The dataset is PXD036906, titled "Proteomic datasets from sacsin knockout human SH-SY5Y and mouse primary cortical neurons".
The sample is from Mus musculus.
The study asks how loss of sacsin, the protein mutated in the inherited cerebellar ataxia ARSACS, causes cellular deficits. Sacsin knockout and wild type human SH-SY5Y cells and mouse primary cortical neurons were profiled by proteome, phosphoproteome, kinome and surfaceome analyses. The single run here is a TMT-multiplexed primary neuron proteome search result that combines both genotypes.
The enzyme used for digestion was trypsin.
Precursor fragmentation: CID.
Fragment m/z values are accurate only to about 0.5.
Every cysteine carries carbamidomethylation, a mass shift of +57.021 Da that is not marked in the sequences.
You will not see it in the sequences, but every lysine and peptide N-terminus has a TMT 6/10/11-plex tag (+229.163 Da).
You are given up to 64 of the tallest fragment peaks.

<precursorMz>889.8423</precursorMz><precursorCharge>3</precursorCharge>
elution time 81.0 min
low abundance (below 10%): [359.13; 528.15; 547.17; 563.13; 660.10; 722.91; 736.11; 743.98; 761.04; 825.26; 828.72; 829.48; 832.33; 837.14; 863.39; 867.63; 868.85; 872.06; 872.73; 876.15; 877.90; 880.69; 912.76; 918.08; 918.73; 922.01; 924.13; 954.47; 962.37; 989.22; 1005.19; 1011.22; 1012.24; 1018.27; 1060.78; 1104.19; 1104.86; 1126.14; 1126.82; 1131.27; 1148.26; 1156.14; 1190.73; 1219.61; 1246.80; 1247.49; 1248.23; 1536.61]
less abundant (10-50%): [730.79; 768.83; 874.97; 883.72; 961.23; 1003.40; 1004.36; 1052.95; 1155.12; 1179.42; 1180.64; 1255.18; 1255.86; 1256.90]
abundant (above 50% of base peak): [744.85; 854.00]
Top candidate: ETSITAEGLKPASVYVFQIR
Probability: 99%
PTMs: only the fixed ones; Elemental formula: C116[13C]8H201N27[15N]2O35; Theoretical neutral mass: 2666.5049 Da; Share of listed intensity explained: 64%; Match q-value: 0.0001
Labelled peaks: b10++ 744.85 | y13++ 854.00 | y10 1179.42 | y19++ 1155.12 | b7 961.23 | y11++ 768.83 | precursor-H2O+++ 883.72 | y16++ 1004.36 | y18-H2O+++ 730.79 | b15++ 1003.40 | b16++ 1052.95 | y6 825.26 | b18++ 1190.73 | b14++ 922.01 | b9 1131.27 | b12++ 828.72 | y8 1011.22 | b8 1018.27 | b1 359.13 | b6 832.33 | b13-H2O++ 863.39 | b4 660.10 | b5 761.04 | b3 547.17 | y7 924.13 | b7 isotope 962.37 | y4 563.13 | y8 isotope 1012.24 | y11 1536.61